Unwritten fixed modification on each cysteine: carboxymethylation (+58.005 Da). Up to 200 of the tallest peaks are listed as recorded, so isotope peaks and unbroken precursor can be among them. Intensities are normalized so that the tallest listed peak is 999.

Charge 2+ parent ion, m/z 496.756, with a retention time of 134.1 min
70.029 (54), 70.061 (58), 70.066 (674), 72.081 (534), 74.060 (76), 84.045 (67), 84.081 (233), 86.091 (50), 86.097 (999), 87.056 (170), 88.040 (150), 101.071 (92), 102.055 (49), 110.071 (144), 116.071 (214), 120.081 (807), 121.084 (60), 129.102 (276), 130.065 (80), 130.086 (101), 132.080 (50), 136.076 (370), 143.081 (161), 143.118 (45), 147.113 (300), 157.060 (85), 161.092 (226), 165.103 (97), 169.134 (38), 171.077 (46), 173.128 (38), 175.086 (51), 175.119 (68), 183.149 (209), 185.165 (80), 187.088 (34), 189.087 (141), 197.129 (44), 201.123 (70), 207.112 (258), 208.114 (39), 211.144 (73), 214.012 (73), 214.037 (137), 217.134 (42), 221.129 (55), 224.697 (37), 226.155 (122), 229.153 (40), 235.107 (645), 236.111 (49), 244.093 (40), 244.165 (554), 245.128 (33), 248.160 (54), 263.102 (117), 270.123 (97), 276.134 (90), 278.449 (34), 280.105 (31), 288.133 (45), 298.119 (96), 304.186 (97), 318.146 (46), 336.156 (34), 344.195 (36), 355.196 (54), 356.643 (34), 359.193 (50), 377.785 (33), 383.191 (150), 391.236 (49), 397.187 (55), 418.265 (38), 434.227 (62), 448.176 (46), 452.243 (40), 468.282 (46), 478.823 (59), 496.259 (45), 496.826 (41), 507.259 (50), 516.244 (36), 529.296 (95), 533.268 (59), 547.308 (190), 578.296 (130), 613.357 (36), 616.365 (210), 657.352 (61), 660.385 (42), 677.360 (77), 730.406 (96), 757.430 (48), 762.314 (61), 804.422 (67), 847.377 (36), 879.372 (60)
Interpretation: STFQDGIPK (confidence 0.98)
Theoretical neutral mass: 991.4975 Da; Protein match: Ankyrin-2 isoform 1 (ANK2, U3FYB0); Protein's organism: Callithrix jacchus; Termini: one end was not made by the enzyme; Order not fixed by the main ion series: S1-T2, D5-I7
Fragment ions: 147.113 y1+ +K, 244.165 y2+ +P, 529.296 y5+ +DGI, 657.352 y6+ +Q, 804.422 y7+ +F, 189.087 b2+ +ST, 336.156 b3+ +F, 129.102 y1-H2O+, 130.086 y1-NH3+, 226.155 y2-H2O+, 171.077 b2-H2O+, 318.146 b3-H2O+, 161.092 a2+, 383.191 int(DGIP), 70.066 Imm-P, 74.060 Imm-T, 84.045 Imm-Q-NH3, 84.081 Imm-K-NH3, 86.097 Imm-L/I, 88.040 Imm-D, 101.071 Imm-Q, 120.081 Imm-F, 121.084 Imm-F isotope

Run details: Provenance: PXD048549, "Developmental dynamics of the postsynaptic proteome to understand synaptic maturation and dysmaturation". Species in the dataset: Callithrix jacchus and Mus musculus. Conditions of this sample: health: normal; time: adult; extract: postsynaptic density fraction. The protease used was trypsin. Spectra from Q Exactive HF-X, fragmentation method HCD.